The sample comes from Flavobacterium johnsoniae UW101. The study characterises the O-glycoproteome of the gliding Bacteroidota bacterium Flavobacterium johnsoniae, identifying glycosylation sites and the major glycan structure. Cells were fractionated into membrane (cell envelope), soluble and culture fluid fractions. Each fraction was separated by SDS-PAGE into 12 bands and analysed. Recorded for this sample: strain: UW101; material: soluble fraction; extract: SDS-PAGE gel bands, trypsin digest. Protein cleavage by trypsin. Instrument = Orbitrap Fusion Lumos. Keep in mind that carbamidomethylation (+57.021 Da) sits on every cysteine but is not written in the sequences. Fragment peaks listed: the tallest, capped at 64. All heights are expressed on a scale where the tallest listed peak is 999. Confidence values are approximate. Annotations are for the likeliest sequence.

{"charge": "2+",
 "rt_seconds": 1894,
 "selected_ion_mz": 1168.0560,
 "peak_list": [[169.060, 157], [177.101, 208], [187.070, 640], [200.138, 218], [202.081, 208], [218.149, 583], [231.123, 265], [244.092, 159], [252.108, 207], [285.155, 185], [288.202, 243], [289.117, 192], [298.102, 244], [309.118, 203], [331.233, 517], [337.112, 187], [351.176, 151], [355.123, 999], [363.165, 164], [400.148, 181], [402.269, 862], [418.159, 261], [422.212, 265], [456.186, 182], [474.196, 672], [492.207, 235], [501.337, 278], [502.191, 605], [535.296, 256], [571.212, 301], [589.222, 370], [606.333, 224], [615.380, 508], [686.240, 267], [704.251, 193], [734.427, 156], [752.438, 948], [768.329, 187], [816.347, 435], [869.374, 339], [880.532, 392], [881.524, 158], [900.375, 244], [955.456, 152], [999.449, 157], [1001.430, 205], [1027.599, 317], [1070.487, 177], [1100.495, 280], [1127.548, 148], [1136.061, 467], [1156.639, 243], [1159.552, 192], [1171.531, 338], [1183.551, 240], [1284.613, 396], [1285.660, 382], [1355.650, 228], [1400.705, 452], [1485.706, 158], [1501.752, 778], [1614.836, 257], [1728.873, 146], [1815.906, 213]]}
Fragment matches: 169.06 = b2-H2O; 187.07 = b2; 200.14 = y2-H2O; 202.08 = int(SN); 218.15 = y2; 244.09 = int(GEG); 252.11 = int(HN); 285.16 = int(NVA); 298.10 = b3-H2O; 331.23 = y3; 351.18 = int(HNV); 355.12 = b4-H2O; 402.27 = y4; 422.21 = int(HNVA); 501.34 = y5; 502.19 = b5-H2O; 589.22 = b6-H2O; 615.38 = y6; 704.25 = b7-NH3; 752.44 = y7; 816.35 = b8-H2O; 880.53 = y8; 1027.60 = y9; 1156.64 = y10; 1159.55 = parent-NH3^2; 1400.71 = y12; 1501.75 = y13; 1614.84 = y14; 1728.87 = y15; 1815.91 = y16
Rank 1: EGEGFSNLTDEEFKHNVALAK
Match confidence: confident, 99%
Precursor mass error: -6.6 ppm
Explained intensity: 58%
Bond coverage: 15 of 20
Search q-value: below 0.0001
Protein's organism: Flavobacterium johnsoniae
Order not shown by the fragments: E1-G2, E3-F5, D10-E11, A20-K21